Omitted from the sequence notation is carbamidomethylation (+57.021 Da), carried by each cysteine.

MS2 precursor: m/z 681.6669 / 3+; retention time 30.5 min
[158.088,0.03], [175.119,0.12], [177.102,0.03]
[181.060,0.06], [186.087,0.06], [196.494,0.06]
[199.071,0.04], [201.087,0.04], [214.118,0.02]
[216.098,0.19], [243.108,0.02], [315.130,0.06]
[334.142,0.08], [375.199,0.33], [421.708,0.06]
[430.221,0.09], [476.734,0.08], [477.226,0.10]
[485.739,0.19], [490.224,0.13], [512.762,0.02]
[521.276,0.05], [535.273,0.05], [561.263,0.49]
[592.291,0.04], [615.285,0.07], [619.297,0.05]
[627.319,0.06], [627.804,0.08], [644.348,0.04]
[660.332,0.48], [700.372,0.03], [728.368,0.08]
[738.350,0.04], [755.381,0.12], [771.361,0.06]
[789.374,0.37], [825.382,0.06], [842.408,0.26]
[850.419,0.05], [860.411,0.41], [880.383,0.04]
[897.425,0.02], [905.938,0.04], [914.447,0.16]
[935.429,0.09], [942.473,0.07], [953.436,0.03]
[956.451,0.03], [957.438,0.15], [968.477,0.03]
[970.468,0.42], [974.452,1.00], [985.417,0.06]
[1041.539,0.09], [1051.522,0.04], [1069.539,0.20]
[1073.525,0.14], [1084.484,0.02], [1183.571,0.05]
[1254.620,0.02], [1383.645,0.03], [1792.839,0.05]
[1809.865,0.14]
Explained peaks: 175.119 = y1 | 186.087 = internal-NA | 199.071 = b2-17 | 201.087 = internal-AE | 214.118 = internal-VN | 216.098 = b2 | 243.108 = internal-NQ | 315.130 = internal-NAE | 375.199 = y3 | 421.708 = b7(2+) | 476.734 = b8-18(2+) | 477.226 = b8-17(2+) | 485.739 = b8(2+) | 490.224 = y4 | 535.273 = b9(2+) | 561.263 = y5 | 592.291 = b10(2+) | 615.285 = b5 | 619.297 = b11-17(2+) | 627.804 = b11(2+) | 660.332 = y6 | 700.372 = a6 | 728.368 = b6 | 771.361 = y7-18 | 789.374 = y7 | 825.382 = b7-17 | 842.408 = b7 | 850.419 = y15(2+) | 860.411 = y8 | 905.938 = y16-17(2+) | 914.447 = y16(2+) | 942.473 = a8 | 953.436 = b8-17 | 956.451 = y9-18 | 957.438 = y9-17 | 970.468 = b8 | 974.452 = y9 | 1041.539 = a9 | 1051.522 = b9-18 | 1069.539 = b9 | 1073.525 = y10 | 1183.571 = b10 | 1254.620 = b11 | 1383.645 = b12 | 1809.865 = y16-18
Proposed peptides:
1. SQQDRLNQVNAEVADAER, secure, 99%
Modified residues: none
Molecular formula: C81H135N29O33
Monoisotopic mass: 2041.9777 Da
Mass error: +0.6 ppm
Bonds covered: 14 of 17
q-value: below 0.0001
Protein: PX domain-containing protein (SMACR_04449, A0A8S8ZUJ2)
Protein positions: 469-486
Organism: Sordaria macrospora
Measured neutral mass: 2041.979 Da
Order taken from the database: S1-Q2, D4-R5, A16-E17

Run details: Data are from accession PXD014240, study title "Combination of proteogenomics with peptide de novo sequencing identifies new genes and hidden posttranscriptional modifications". Sample: Sordaria macrospora. Sample details: strain: R19027 (wild type); genotype: wild type; genome: PRJNA391581; material: mycelium; time: 7 days; medium: BMM liquid medium; method: trypsin digestion, pH 8. Protease used: trypsin.